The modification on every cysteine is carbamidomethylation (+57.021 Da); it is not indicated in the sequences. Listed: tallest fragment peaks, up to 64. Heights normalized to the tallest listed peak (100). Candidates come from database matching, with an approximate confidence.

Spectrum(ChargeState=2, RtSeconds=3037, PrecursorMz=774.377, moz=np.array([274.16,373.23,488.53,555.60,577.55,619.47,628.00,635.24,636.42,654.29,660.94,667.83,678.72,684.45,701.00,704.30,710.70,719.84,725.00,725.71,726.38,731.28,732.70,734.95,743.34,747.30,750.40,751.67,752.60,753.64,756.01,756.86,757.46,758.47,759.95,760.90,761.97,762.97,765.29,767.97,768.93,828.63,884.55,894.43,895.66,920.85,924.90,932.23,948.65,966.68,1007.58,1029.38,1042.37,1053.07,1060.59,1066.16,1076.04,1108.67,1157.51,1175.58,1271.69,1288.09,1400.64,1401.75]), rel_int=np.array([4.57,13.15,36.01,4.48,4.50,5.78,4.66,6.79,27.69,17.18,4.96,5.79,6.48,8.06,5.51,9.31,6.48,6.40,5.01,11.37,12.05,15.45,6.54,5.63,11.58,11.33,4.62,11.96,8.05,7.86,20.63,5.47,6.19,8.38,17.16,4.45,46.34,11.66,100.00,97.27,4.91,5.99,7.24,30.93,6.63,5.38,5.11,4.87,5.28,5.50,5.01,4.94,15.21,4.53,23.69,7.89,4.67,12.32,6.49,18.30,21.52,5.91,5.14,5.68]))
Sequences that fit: {"YLYTLCVFDPEK": "99%"}
Monoisotopic mass: 1546.7378 Da
Share of listed intensity explained: 35%
Bonds covered: 8 of 11
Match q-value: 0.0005
Residues the ladder does not order: Y1-L2, C6-V7, P10-E11
Peak labels: 373.23 = y3, 635.24 = y5, 636.42 = b5-H2O, 654.29 = b5, 765.29 = p-H2O^2, 894.43 = y7, 1007.58 = y8, 1060.59 = b8, 1108.67 = y9, 1157.51 = b9-H2O, 1175.58 = b9, 1271.69 = y10, 1401.75 = b11

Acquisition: Sample conditions: organism: Glycine max. Digestion enzyme: trypsin. The mass spectrometer was LTQ Orbitrap. Fragments were measured at unit resolution, so match them within 0.5 m/z.